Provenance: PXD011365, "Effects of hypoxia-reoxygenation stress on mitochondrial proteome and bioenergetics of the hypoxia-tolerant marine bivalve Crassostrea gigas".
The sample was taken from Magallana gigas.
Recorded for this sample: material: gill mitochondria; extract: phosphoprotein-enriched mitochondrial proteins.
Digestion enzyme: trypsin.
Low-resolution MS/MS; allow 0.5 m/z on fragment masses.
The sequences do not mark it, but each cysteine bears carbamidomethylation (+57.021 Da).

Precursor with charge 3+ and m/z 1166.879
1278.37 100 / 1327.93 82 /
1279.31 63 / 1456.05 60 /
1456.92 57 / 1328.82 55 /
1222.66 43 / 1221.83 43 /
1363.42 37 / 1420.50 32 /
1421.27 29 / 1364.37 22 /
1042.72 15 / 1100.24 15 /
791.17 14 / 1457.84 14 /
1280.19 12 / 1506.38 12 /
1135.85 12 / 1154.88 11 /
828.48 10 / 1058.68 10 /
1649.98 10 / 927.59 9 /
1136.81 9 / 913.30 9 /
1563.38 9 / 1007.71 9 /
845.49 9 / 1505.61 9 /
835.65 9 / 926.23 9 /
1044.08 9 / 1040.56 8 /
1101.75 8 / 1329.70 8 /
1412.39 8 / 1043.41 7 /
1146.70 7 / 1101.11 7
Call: AESSDVANAVLDGADCVMLSGETAKGDYPLESVK
Match probability: 90%
Calculated monoisotopic mass: 3497.6178 Da
Matched intensity: 52%
Backbone bonds with an ion: 14 of 33
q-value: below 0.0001
Stretches of unproven order: A1-E2, S3-D5, D12-A14, C16-V17, M18-L19, S20-K25, G26-D27, Y28-K34
Ion assignments: 791.17 = y15²⁺, 835.65 = y7, 845.49 = b9, 913.30 = y17²⁺, 1007.71 = y9, 1040.56 = b11-NH3, 1042.72 = y19²⁺, 1100.24 = y20²⁺, 1135.85 = y21²⁺ or y10, 1221.83 = y23²⁺, 1278.37 = y24²⁺, 1327.93 = y25²⁺, 1363.42 = y26²⁺, 1420.50 = y27²⁺, 1456.05 = y28²⁺, 1505.61 = y29²⁺, 1649.98 = y32²⁺